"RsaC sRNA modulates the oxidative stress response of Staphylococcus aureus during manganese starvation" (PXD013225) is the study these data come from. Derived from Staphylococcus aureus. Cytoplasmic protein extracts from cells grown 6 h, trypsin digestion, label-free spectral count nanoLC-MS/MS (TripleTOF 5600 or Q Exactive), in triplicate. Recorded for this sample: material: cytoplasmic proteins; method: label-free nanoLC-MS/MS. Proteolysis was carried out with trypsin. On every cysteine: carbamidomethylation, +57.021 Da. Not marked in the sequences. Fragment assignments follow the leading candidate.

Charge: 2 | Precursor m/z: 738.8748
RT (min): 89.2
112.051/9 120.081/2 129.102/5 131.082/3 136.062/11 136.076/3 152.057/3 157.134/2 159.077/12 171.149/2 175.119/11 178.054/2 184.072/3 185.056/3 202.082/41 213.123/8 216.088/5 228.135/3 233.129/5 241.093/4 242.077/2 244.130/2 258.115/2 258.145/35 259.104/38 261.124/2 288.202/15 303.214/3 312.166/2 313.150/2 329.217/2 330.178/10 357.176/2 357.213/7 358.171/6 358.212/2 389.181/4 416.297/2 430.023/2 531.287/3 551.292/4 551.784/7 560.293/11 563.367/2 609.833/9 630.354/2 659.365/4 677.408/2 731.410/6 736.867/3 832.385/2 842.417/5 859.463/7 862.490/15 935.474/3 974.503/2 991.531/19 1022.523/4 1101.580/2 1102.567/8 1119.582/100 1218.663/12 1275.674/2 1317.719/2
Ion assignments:
136.08,imm Y
175.12,y1
184.07,b2-H2O
185.06,b2-NH3
202.08,b2
228.14,int VQ
233.13,int PY-CO
241.09,b3-H2O
242.08,b3-NH3
244.13,int SGV
259.10,b3
261.12,int PY
288.20,y2
330.18,a4
357.18,int QDL
358.17,b4
389.18,int PYQ
531.29,y4
551.29,y9-H2O^2
551.78,y9-NH3^2
560.29,y9^2
609.83,y10^2
630.35,y5
731.41,y6
859.46,y7
1022.52,y8
1101.58,y9-H2O
1102.57,y9-NH3
1119.58,y9
1218.66,y10
1275.67,y11
Match: NSGVPYQTVQDLR, probability 99%
Calculated monoisotopic mass: 1475.7369 Da | Mass error: -1.2 ppm | Matched intensity: 65% | Bonds covered: 10 of 12 | Measured neutral mass: 1475.735 Da
Likely co-fragmented peptide: SAVVQEGQNFLKR (2+, m/z 738.40): b2 159.08, b3 258.15, y2 303.21, b4 357.21, y3 416.30, y4 563.37, y5 677.41, y7 862.49, y8 991.53, y11 1317.72